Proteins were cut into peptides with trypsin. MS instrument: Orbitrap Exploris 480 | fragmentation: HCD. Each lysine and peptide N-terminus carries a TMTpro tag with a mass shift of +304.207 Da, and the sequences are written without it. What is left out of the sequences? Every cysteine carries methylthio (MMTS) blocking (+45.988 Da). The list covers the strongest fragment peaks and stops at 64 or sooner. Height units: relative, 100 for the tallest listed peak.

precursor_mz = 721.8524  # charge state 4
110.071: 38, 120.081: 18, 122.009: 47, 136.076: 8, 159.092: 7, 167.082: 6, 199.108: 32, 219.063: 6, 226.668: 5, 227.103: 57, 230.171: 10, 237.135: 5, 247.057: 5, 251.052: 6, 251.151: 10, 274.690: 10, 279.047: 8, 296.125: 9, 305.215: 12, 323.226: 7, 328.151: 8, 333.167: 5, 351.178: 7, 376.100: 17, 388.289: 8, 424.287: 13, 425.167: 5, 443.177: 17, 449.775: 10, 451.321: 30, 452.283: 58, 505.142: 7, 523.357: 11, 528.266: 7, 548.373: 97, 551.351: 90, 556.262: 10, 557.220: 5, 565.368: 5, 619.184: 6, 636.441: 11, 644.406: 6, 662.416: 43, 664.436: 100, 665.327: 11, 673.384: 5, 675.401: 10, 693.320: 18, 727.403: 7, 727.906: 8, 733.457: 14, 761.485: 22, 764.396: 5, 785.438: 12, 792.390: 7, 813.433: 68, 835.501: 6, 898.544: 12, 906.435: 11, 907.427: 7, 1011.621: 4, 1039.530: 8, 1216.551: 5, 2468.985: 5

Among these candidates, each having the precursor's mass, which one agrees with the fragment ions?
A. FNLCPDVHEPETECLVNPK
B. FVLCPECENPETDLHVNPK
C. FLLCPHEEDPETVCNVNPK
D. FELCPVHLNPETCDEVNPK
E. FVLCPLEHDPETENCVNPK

(B)

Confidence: firm
Peaks accounted for: y1 at 451.321, y2 at 548.373, y2^2+ at 274.690, y3 at 662.416, y4 at 761.485, y5 at 898.544, y5^2+ at 449.775, y6 at 1011.621, y10^2+ at 727.403, b1 at 452.283, b2 at 551.351, b3 at 664.436, b4 at 813.433, b6 at 1039.530, y3-H2O at 644.406, a1 at 424.287, a2 at 523.357, a3 at 636.441, a4 at 785.438, internal-PE-CO at 199.108, internal-CP-CO at 219.063, internal-PE at 227.103, internal-HV at 237.135, internal-CP at 247.057, internal-EC-CO at 251.052, internal-LH at 251.151, internal-EC at 279.047, internal-PET at 328.151, internal-HVN at 351.178, internal-CPE at 376.100, internal-PETD at 443.177, internal-PECE at 505.142, internal-PETDL at 556.262, internal-PECEN at 619.184, internal-PETDLH at 693.320, immonium H at 110.071, immonium F at 120.081, tag ion at 305.215, y10^2+ isotope at 727.906